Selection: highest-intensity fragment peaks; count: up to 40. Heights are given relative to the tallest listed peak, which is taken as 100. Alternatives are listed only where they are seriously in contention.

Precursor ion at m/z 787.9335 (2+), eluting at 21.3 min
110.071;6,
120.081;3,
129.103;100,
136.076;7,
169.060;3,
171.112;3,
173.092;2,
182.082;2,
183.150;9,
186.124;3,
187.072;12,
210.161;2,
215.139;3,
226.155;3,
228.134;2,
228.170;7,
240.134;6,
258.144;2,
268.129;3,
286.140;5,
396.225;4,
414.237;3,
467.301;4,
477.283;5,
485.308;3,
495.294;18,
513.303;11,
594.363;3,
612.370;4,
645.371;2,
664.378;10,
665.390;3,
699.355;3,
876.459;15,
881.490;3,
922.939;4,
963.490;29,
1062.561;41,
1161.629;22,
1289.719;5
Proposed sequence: EGVKVVSPDRLNVY
Reliability: 99%
PTMs: none
Calculated monoisotopic mass: 1573.8464 Da
Share of listed intensity explained: 57%
Cleavages seen: 8 of 13
Measured neutral mass: 1573.852 Da
Order not shown by the fragments: E1-G2, P8-D9, R10-V13
Peak assignments: 136.076 Y immonium | 169.060 b2-H2O | 182.082 y1 | 187.072 b2 | 228.134 internal LN | 228.170 internal VK | 258.144 a3 | 268.129 b3-H2O | 286.140 b3 | 396.225 b4-H2O | 414.237 b4 | 485.308 a5 | 495.294 b5-H2O | 513.303 b5 | 594.363 b6-H2O | 612.370 b6 | 645.371 y11++ | 664.378 y5 | 876.459 y7 | 963.490 y8 | 1062.561 y9 | 1161.629 y10 | 1289.719 y11

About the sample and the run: Organism(s): Nitrospira moscoviensis. The sample: strain: M-1; genome: NZ_CP011801.1; material: cells; medium: NOB mineral salts medium with nitrite; setting: membrane bioreactor, steady state; extract: membrane protein fraction (DDM solubilised). Proteins were digested with chymotrypsin. Tandem mass spectra were obtained on Q Exactive.